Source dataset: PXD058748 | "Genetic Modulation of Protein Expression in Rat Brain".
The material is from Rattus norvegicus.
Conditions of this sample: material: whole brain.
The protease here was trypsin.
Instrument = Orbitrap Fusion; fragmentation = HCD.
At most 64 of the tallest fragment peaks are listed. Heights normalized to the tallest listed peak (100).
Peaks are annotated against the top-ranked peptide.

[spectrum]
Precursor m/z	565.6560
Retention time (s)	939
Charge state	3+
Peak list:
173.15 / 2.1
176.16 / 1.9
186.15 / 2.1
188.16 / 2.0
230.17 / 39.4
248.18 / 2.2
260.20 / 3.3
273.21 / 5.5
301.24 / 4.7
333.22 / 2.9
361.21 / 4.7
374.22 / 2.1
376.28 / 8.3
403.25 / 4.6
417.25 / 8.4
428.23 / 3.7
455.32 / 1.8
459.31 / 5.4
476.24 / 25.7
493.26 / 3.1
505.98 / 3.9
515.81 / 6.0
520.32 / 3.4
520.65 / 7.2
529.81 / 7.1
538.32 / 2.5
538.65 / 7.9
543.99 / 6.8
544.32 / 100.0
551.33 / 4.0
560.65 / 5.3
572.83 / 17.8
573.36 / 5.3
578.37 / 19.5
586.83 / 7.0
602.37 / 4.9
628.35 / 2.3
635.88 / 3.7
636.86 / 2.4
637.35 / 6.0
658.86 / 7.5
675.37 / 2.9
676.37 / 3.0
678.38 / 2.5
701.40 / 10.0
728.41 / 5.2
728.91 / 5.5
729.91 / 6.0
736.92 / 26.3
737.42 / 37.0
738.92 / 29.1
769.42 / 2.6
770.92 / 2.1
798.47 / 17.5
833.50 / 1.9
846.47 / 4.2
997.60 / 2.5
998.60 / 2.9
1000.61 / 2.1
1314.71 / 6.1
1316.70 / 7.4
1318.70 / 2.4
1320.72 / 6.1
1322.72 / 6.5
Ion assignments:
376.28  y1
637.35  y3
361.21  b1
476.24  b2
833.50  b3
417.25  b3²⁺
529.81  b5²⁺
586.83  b6²⁺
459.31  y2-CH4SO
573.36  y3-CH4SO
798.47  y5-CH4SO
333.22  a1
544.32  precursor-CH4SO³⁺
230.17  intact tag
Top candidate: [TMT6plex]-MDK[TMT6plex]PQNM[Oxidation]K[TMT6plex], probability 90%
PTMs: a TMT 6/10/11-plex tag on the N-terminus, a TMT 6/10/11-plex tag on K3, oxidation on M7 and a TMT 6/10/11-plex tag on K8; Theoretical neutral mass: 1693.9464 Da; Matched intensity: 43%; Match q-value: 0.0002; Source protein: Calcium-dependent secretion activator 1 (Cadps, Q62717); Position in protein: 514-521; Order not fixed by the main ion series: P4-Q5